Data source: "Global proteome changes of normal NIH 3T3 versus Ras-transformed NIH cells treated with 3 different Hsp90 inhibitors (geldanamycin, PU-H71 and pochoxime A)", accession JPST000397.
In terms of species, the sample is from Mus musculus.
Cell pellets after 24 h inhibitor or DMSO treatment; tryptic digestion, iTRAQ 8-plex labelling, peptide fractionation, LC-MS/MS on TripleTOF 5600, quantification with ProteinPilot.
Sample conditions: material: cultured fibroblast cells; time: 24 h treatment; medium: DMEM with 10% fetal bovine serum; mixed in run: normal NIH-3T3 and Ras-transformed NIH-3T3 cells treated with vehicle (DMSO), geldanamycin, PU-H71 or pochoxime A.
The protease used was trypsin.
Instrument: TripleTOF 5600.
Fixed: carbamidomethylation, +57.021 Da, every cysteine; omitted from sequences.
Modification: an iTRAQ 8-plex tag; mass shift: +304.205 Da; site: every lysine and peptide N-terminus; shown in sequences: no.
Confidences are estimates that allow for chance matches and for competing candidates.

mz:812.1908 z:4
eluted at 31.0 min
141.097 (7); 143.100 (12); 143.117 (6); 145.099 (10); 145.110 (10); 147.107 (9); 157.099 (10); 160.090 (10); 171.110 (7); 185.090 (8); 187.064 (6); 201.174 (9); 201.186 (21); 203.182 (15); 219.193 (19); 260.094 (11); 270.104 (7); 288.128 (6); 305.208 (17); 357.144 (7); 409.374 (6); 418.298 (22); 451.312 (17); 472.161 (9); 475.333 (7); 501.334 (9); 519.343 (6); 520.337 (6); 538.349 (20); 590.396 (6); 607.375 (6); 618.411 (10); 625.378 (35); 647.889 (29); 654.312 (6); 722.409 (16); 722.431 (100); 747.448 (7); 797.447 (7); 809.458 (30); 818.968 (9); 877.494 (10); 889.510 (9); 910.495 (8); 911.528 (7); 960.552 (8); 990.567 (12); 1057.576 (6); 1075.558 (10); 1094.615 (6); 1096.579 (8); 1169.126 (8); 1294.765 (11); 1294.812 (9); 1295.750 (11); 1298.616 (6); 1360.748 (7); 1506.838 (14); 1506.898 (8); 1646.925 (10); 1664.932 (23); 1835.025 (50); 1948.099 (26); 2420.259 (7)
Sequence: ITVEKDPDSALGISDGETSPSSK (very high)
Modifications: only the fixed ones
Formula: C118[13C]21H233N34[15N]3O50
Error: -3.1 ppm
Intensity explained: 61%
Neutral mass: 3244.734 Da
Residues the ladder does not order: K5-D6, P7-D8, S14-D15, G16-E17
Assignments: 722.431 -> y4, 1835.025 -> b12, 625.378 -> y3, 809.458 -> y5, 647.889 -> b6^2, 1948.099 -> b13, 1664.932 -> b10, 418.298 -> b1, 538.349 -> y2, 305.208 -> tag ion, 451.312 -> y1, 1506.838 -> b8, 1294.765 -> b6, 618.411 -> b3, 1646.925 -> b10-H2O, 889.510 -> b11^2, 501.334 -> b2-H2O, 185.090 -> int. SP, 910.495 -> y6, 1096.579 -> y8, 747.448 -> b4, 2420.259 -> b18-NH3, 171.110 -> int. LG, 797.447 -> b9^2, 607.375 -> y3-H2O, 1298.616 -> y10, 519.343 -> b2, 520.337 -> y2-H2O, 143.117 -> int. LG-CO